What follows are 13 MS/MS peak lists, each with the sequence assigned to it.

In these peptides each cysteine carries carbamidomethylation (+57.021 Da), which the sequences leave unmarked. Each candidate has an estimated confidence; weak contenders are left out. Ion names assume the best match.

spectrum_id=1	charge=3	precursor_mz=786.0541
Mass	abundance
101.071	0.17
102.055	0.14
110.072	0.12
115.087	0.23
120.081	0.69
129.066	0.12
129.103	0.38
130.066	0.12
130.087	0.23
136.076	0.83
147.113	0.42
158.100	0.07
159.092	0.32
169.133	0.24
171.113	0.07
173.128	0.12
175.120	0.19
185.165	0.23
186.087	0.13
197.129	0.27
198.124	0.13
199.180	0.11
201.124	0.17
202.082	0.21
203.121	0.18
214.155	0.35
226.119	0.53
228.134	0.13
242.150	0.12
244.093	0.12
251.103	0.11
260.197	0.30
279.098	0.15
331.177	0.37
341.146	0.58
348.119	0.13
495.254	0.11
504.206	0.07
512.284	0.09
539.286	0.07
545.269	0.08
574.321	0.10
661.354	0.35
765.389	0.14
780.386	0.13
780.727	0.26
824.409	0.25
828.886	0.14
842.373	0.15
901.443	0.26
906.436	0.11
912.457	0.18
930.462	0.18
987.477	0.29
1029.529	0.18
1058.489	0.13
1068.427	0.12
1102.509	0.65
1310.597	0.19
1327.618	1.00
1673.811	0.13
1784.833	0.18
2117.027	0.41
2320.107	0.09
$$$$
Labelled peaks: 101.07 is immonium Q | 120.08 is immonium F | 129.07 is int. GA | 129.10 is a2+ | 130.09 is y1-NH3+ | 136.08 is immonium Y | 147.11 is y1+ | 169.13 is int. VP-CO | 171.11 is int. GI | 186.09 is int. AN | 197.13 is int. VP | 198.12 is int. PQ-CO | 226.12 is int. PQ | 228.13 is int. GIG | 242.15 is int. IGA | 244.09 is int. QD | 251.10 is int. YS | 260.20 is y2+ | 279.10 is int. DY | 331.18 is y6++ | 341.15 is int. PQD | 495.25 is b6-NH3+ | 504.21 is int. PQDY | 512.28 is b6+ | 574.32 is y5+ | 661.35 is y6+ | 765.39 is b9-H2O+ | 780.39 is p-NH3+++ | 780.73 is p-NH3+++ isotope | 824.41 is y7+ | 912.46 is b10-H2O+ | 930.46 is b10+ | 987.48 is y8+ | 1029.53 is b11+ | 1102.51 is y9+ | 1310.60 is y11-NH3+ | 1327.62 is y11+
Putative IDs:
1. VGIGANPSSFVPQDYYSAQDIK: 0.90
Formula: C106H158N26O35; Monoisotopic mass: 2355.1383 Da; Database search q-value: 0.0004; Measured neutral mass: 2355.140 Da

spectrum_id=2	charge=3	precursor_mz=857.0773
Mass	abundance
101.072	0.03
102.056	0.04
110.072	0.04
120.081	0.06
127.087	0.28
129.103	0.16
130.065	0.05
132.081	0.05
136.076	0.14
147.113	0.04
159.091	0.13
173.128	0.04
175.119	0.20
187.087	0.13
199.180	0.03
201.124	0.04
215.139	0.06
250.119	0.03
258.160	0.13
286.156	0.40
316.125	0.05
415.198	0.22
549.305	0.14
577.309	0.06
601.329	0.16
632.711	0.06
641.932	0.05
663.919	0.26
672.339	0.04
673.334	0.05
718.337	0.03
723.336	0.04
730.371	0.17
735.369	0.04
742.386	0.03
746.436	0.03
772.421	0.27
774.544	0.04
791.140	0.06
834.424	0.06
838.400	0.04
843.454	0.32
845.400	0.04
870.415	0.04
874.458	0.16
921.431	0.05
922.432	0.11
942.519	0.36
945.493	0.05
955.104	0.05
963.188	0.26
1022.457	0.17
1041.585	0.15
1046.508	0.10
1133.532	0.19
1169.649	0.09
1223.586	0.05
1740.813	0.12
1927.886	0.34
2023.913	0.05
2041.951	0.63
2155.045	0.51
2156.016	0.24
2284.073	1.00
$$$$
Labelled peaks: 102.06 is immonium E | 159.09 is immonium W | 173.13 is int. IS-CO | 175.12 is y1+ | 201.12 is int. IS | 258.16 is a2+ | 286.16 is b2+ | 415.20 is b3+ | 601.33 is y5+ | 730.37 is y6+ | 845.40 is y7+ | 870.42 is y16++ | 1133.53 is y21-H2O++ | 1927.89 is y18+ | 2023.91 is y19-H2O+ | 2041.95 is y19+ | 2155.05 is y20+ | 2284.07 is y21+
Putative IDs:
1. VWEINSTPRPDASAAEDEPEISR: 0.90
Formula: C109H169N31O41; Monoisotopic mass: 2568.2092 Da; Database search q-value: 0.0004; Measured neutral mass: 2568.210 Da

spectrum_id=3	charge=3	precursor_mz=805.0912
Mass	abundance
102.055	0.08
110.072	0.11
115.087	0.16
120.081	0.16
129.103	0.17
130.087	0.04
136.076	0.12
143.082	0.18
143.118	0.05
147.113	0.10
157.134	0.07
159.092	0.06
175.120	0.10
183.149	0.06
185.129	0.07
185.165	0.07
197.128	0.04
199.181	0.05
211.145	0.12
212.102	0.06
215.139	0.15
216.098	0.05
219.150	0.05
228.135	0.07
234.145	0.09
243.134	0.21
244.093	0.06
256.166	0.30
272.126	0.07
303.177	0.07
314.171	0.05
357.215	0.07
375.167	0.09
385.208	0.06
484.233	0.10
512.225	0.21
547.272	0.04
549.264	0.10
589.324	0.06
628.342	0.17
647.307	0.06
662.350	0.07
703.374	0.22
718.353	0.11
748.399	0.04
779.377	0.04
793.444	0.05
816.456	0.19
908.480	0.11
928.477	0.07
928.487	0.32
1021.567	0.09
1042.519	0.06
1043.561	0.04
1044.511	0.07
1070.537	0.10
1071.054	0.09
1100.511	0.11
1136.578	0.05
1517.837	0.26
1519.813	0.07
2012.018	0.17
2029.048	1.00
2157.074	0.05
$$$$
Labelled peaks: 102.06 is immonium E | 110.07 is immonium H | 115.09 is a2+ | 129.10 is y1-H2O+ | 130.09 is y1-NH3+ | 136.08 is immonium Y | 143.08 is b2+ | 147.11 is y1+ | 157.13 is int. AL-CO | 185.13 is int. AL | 212.10 is int. PN | 215.14 is int. LE-CO | 216.10 is int. QS | 228.14 is int. LN | 234.15 is y2+ | 243.13 is int. LE | 256.17 is b3+ | 314.17 is int. ALE | 357.22 is a4+ | 375.17 is int. PNY | 385.21 is b4+ | 512.23 is int. PNYH | 703.37 is y6+ | 816.46 is y7+ | 1070.54 is y18-H2O++ | 1517.84 is y13+ | 2012.02 is y17-NH3+ | 2029.05 is y17+
Putative IDs:
1. AALEPNYHPTYLNLLNNLQSK: 0.90
Formula: C109H169N29O33; Monoisotopic mass: 2412.2438 Da; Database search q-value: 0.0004; Measured neutral mass: 2412.252 Da

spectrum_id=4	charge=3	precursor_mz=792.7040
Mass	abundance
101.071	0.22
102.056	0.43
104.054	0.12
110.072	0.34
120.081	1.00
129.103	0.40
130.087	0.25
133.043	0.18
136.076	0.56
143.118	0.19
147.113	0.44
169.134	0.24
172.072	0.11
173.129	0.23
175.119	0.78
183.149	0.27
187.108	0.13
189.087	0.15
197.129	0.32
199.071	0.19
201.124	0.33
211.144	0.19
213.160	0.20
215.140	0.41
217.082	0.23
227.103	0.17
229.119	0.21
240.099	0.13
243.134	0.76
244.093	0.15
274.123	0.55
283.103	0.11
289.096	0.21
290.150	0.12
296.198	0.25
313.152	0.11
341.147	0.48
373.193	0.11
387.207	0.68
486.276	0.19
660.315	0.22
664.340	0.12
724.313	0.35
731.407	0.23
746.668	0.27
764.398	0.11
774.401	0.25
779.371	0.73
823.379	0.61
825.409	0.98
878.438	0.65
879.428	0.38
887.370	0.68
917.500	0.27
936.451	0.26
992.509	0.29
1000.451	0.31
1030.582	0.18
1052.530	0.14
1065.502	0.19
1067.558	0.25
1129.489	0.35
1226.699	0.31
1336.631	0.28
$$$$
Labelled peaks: 102.06 is immonium E | 104.05 is immonium M | 133.04 is immonium C(cam) | 136.08 is immonium Y | 175.12 is y1+ | 189.09 is a2+ | 199.07 is b2-H2O+ | 217.08 is b2+ | 660.32 is y5-CH4SO+ | 724.31 is y5+ | 823.38 is y6-CH4SO+ | 887.37 is y6+ | 1000.45 is y7+ | 1065.50 is y8-CH4SO+ | 1129.49 is y8+
Putative IDs:
1. DTDESTVTVSVLEIYCEM[Oxidation]IR: 0.90
Formula: C99H162N24O39S2; Monoisotopic mass: 2375.0872 Da; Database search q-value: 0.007; Measured neutral mass: 2375.090 Da

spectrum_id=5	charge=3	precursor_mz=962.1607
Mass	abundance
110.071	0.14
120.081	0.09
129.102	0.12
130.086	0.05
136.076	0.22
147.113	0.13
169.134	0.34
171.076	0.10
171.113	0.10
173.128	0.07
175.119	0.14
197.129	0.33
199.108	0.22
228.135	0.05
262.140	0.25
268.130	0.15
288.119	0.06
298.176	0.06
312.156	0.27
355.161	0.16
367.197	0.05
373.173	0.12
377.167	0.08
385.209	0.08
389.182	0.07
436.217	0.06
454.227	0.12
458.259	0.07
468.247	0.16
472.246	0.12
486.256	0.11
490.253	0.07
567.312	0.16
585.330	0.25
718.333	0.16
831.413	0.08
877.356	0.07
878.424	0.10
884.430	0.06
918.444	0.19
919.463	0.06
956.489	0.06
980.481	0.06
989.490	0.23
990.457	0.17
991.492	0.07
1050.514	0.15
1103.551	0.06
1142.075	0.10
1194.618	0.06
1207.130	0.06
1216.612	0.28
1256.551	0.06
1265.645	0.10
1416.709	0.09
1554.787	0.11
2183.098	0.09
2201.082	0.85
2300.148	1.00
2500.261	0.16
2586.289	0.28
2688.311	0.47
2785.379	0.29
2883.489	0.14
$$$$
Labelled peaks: 110.07 is immonium H | 129.10 is y1-H2O+ | 130.09 is y1-NH3+ | 147.11 is y1+ | 169.13 is a2+ | 171.11 is int. PT-CO | 197.13 is b2+ | 199.11 is int. PT | 228.14 is int. NI | 262.14 is y2+ | 298.18 is b3+ | 367.20 is b4-H2O+ | 373.17 is int. PTSS | 377.17 is y3+ | 385.21 is b4+ | 454.23 is b5-H2O+ | 472.25 is b5+ | 486.26 is int. PTSSI | 490.25 is y4+ | 567.31 is b6-H2O+ | 585.33 is b6+ | 718.33 is y6+ | 831.41 is y7+ | 918.44 is y8+ | 956.49 is p-NH3+++ | 989.49 is y9+ | 991.49 is y18-NH3++ | 1050.51 is y19++ | 1142.08 is y21-NH3++ | 1207.13 is y22++ | 1216.61 is y11+ | 1416.71 is y13+ | 2183.10 is y20-H2O+ | 2201.08 is y20+ | 2300.15 is y21+ | 2500.26 is y23+ | 2688.31 is y25+ | 2785.38 is y26+
Putative IDs:
1. VPTSSIVTTTCLAHTVNIASINNLDDK: 0.99
Formula: C122H206N34O44S; Monoisotopic mass: 2883.4648 Da; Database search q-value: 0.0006; Measured neutral mass: 2883.460 Da

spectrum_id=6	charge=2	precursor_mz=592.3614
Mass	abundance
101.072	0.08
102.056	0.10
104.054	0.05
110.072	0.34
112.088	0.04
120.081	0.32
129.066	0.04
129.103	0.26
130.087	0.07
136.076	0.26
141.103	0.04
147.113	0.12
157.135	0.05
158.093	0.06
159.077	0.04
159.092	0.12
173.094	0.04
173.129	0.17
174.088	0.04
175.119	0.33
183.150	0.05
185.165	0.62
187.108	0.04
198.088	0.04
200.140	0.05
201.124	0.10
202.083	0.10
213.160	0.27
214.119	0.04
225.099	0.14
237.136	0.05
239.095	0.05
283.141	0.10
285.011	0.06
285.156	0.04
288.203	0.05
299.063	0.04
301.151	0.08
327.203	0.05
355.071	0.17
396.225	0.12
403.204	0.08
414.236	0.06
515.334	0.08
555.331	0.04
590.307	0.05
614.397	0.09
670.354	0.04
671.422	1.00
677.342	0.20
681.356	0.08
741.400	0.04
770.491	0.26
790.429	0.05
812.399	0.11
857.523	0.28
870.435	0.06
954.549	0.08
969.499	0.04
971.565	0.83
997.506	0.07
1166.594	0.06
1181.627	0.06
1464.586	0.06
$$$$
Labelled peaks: 101.07 is immonium Q | 112.09 is immonium R-NH3 | 158.09 is y1-NH3+ | 174.09 is int. NS-CO | 175.12 is y1+ | 185.17 is a2+ | 187.11 is int. SV | 202.08 is int. NS | 213.16 is b2+ | 214.12 is int. VN | 283.14 is int. VNS-H2O | 285.16 is int. GVQ | 288.20 is y2+ | 301.15 is int. VNS | 327.20 is b3+ | 396.23 is b4-H2O+ | 414.24 is b4+ | 515.33 is y4+ | 614.40 is y5+ | 671.42 is y6+ | 770.49 is y7+ | 857.52 is y8+ | 971.57 is y9+
Putative IDs:
1. LVNSVGVQVLR: 0.99
Formula: C52H94N16O15; Monoisotopic mass: 1182.7085 Da; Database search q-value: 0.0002; Measured neutral mass: 1182.708 Da

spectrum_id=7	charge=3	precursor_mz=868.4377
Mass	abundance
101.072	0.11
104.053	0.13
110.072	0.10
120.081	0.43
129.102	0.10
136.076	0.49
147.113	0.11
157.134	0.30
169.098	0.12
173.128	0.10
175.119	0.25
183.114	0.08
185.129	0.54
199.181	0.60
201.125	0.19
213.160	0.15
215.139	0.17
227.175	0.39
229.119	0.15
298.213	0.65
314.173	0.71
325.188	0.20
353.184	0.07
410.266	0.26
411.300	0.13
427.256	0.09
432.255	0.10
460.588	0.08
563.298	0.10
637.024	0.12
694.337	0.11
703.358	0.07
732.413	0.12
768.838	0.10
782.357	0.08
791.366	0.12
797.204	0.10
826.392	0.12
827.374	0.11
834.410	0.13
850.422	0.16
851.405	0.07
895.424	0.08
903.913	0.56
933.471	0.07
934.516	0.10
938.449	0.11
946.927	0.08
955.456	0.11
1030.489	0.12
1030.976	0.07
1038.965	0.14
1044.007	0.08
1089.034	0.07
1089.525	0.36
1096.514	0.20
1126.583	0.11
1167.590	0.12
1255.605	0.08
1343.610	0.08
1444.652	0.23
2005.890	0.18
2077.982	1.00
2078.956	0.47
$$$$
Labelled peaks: 101.07 is immonium Q | 104.05 is immonium M | 110.07 is immonium H | 120.08 is immonium F | 157.13 is a2+ | 175.12 is y1+ | 185.13 is b2+ | 213.16 is int. LV | 215.14 is int. LT | 314.17 is b3+ | 427.26 is b4+ | 432.26 is y4+ | 563.30 is y5+ | 694.34 is y6+ | 782.36 is y13-H2O++ | 791.37 is y13++ | 903.91 is y15++ | 938.45 is y8+ | 1030.49 is y18-H2O++ | 1030.98 is y18-NH3++ | 1089.03 is y19++ | 1343.61 is y11+ | 1444.65 is y12+ | 2077.98 is y18+
Putative IDs:
1. LAELVGLTPQHTEEFLMMMVASR: 0.99
Formula: C114H187N29O34S3; Monoisotopic mass: 2602.2957 Da; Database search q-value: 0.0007; Measured neutral mass: 2602.291 Da

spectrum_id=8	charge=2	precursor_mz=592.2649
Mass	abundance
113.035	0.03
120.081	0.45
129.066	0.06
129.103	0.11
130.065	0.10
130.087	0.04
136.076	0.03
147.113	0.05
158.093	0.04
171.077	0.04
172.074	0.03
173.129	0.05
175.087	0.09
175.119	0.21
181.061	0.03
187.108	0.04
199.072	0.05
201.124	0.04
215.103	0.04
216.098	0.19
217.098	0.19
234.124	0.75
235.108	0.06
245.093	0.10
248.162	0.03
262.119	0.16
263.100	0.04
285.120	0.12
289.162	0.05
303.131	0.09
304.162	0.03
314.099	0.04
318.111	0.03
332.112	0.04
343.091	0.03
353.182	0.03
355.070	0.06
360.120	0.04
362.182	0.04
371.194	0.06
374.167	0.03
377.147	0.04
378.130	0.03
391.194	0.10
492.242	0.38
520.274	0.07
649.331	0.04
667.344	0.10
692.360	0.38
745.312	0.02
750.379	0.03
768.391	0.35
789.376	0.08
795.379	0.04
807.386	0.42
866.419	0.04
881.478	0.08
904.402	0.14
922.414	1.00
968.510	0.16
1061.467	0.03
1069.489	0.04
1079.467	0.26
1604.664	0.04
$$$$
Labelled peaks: 120.08 is immonium F | 158.09 is y1-NH3+ | 173.13 is int. TV-CO | 175.12 is y1+ | 201.12 is int. TV | 234.12 is a2+ | 245.09 is b2-NH3+ | 262.12 is b2+ | 304.16 is y2+ | 314.10 is int. DDT-H2O | 332.11 is int. DDT | 360.12 is b3-NH3+ | 374.17 is y3-NH3+ | 377.15 is b3+ | 378.13 is int. FDD | 391.19 is y3+ | 492.24 is y4+ | 692.36 is y6+ | 789.38 is y7-H2O+ | 807.39 is y7+ | 904.40 is y8-H2O+ | 922.41 is y8+ | 1069.49 is y9+
Putative IDs:
1. NFDDTVTSER: 0.99
Formula: C48H74N14O21; Monoisotopic mass: 1182.5153 Da; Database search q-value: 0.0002; Measured neutral mass: 1182.515 Da

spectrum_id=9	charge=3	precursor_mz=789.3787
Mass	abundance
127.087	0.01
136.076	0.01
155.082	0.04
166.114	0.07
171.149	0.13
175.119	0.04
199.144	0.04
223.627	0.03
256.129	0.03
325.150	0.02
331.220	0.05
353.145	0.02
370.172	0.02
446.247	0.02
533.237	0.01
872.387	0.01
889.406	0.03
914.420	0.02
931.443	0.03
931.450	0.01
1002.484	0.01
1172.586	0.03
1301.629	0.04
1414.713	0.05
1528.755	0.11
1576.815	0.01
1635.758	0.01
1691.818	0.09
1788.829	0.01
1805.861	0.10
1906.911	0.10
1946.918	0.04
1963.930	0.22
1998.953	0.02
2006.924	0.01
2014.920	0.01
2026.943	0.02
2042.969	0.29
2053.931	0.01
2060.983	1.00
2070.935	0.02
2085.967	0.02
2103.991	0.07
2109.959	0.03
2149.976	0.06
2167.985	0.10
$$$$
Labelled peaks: 136.08 is immonium Y | 166.11 is y2++ | 171.15 is a2+ | 175.12 is y1+ | 199.14 is b2+ | 223.63 is y3++ | 256.13 is int. PGT | 331.22 is y2+ | 370.17 is int. PGTN | 446.25 is y3+ | 533.24 is int. PGTNY | 1635.76 is y13+ | 1788.83 is b16-NH3+ | 1805.86 is b16+ | 2006.92 is y17-CH4SO+ | 2070.94 is y17+ | 2103.99 is y18-CH4SO+ | 2149.98 is y18-H2O+ | 2167.99 is y18+
Putative IDs:
1. VVPGTNYNLEIQCGM[Oxidation]IDDRR: 0.90
Formula: C98H160N30O34S2; Monoisotopic mass: 2365.1155 Da; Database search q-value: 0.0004; Measured neutral mass: 2365.114 Da

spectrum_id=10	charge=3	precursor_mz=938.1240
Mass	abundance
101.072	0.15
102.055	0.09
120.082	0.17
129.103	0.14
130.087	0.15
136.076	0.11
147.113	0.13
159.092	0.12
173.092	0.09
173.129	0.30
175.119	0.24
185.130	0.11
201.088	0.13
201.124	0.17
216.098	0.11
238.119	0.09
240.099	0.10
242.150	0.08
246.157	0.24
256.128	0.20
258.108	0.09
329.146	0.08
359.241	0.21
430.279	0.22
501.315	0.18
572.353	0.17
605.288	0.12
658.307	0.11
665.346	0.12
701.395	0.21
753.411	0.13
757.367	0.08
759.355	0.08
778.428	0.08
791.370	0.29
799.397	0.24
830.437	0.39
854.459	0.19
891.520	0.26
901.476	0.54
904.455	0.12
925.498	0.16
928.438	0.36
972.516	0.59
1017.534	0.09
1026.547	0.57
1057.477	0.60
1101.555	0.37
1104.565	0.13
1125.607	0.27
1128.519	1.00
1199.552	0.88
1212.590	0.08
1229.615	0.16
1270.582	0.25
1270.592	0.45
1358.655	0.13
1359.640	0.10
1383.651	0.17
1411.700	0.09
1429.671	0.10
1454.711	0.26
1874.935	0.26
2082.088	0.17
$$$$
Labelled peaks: 101.07 is immonium Q | 102.06 is immonium E | 173.09 is int. AE-CO | 175.12 is y1+ | 185.13 is int. LA | 201.09 is int. AE | 240.10 is int. EQ-H2O | 246.16 is y2+ | 258.11 is int. EQ | 329.15 is int. AEQ | 359.24 is y3+ | 430.28 is y4+ | 501.32 is y5+ | 572.35 is y6+ | 701.40 is y7+ | 799.40 is b7+ | 830.44 is y8+ | 901.48 is y9+ | 928.44 is b8+ | 972.52 is y10+ | 1057.48 is b9+ | 1101.56 is y11+ | 1128.52 is b10+ | 1199.55 is b11+ | 1212.59 is y12-NH3+ | 1229.62 is y12+ | 1270.59 is b12+ | 1358.66 is y13+ | 1454.71 is b14+
Putative IDs:
1. REEELAAEEAAALAEQEAAEEAAALAR: 0.99
Formula: C116H190N34O47; Monoisotopic mass: 2811.3523 Da; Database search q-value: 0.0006; Measured neutral mass: 2811.350 Da

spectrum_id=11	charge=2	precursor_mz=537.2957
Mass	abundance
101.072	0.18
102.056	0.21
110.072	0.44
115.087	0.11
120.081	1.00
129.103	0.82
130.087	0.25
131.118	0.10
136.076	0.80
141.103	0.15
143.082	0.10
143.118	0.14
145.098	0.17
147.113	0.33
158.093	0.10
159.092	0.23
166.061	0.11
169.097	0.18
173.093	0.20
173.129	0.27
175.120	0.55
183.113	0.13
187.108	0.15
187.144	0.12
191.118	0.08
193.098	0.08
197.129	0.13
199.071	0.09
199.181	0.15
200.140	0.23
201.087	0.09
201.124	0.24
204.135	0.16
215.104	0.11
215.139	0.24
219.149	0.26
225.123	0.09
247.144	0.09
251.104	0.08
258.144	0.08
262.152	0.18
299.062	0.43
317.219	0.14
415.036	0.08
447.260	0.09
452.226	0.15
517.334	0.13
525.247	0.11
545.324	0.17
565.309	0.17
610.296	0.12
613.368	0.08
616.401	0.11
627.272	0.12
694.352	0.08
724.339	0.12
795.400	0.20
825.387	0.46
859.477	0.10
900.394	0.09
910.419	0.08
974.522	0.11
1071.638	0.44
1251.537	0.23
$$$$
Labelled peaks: 102.06 is immonium E | 129.10 is y1-H2O+ | 130.09 is y1-NH3+ | 147.11 is y1+ | 187.11 is a2+ | 204.14 is y2+ | 215.10 is b2+ | 317.22 is y3+ | 517.33 is y5+ | 616.40 is y6+ | 859.48 is y8+ | 974.52 is y9+
Putative IDs:
1. VDNEVTVLGK: 0.90
Formula: C46H80N12O17; Monoisotopic mass: 1072.5764 Da; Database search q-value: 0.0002; Measured neutral mass: 1072.577 Da

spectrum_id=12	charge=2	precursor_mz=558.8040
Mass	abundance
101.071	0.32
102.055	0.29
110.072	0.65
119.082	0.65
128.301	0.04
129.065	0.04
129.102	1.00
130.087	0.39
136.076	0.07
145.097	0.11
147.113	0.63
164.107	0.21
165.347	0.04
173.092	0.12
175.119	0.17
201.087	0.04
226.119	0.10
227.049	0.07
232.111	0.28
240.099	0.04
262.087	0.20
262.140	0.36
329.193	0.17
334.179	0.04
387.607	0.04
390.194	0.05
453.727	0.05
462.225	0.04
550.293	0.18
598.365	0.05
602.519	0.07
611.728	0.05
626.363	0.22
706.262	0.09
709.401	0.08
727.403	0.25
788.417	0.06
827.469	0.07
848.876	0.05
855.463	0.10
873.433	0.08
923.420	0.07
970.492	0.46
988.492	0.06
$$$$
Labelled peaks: 101.07 is immonium Q | 129.10 is y1-H2O+ | 130.09 is y1-NH3+ | 145.10 is a2+ | 147.11 is y1+ | 173.09 is b2+ | 262.14 is y2+ | 329.19 is b3+ | 390.19 is y3+ | 550.29 is p-NH3++ | 598.37 is a6+ | 626.36 is b6+ | 709.40 is b7-H2O+ | 727.40 is b7+ | 788.42 is y7+ | 827.47 is a8+ | 855.46 is b8+ | 970.49 is b9+
Putative IDs:
1. TARPSLTQDK: 0.99
Formula: C46H81N15O17; Monoisotopic mass: 1115.5935 Da; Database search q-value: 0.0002; Measured neutral mass: 1115.593 Da

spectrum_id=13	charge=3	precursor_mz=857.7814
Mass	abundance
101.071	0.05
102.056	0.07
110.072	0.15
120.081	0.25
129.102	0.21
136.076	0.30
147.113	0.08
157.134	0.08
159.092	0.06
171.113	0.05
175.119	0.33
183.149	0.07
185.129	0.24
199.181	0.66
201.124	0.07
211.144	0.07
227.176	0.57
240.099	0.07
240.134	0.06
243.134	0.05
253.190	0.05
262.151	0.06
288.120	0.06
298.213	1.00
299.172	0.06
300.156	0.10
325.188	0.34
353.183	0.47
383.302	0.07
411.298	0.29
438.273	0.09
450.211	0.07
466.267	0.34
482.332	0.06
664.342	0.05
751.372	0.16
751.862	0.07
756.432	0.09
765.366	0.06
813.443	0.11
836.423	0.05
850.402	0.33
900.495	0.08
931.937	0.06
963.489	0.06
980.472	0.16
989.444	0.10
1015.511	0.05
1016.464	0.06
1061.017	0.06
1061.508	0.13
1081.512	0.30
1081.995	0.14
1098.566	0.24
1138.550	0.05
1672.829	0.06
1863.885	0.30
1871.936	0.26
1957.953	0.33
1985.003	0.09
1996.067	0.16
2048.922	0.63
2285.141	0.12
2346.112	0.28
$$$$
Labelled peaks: 101.07 is immonium Q | 102.06 is immonium E | 175.12 is y1+ | 756.43 is y6+ | 836.42 is y15++ | 900.50 is b9+ | 1015.51 is y9+ | 1871.94 is y17+ | 1985.00 is y18+
Putative IDs:
1. SSIGELLSLLEQNTADGSPEQVKR: 0.90
Formula: C108H183N31O41; Monoisotopic mass: 2570.3188 Da; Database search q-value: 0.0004; Measured neutral mass: 2570.322 Da

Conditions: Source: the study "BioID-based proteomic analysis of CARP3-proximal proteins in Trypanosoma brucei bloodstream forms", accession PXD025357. The sample was obtained from Trypanosoma brucei. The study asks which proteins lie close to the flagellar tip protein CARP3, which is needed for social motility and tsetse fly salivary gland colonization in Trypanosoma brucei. Digestion of the proteins employed trypsin. The mass spectrometer was Q Exactive. These are deconvoluted peaks, so an ion of higher charge, the precursor included, can appear at its 1+ m/z.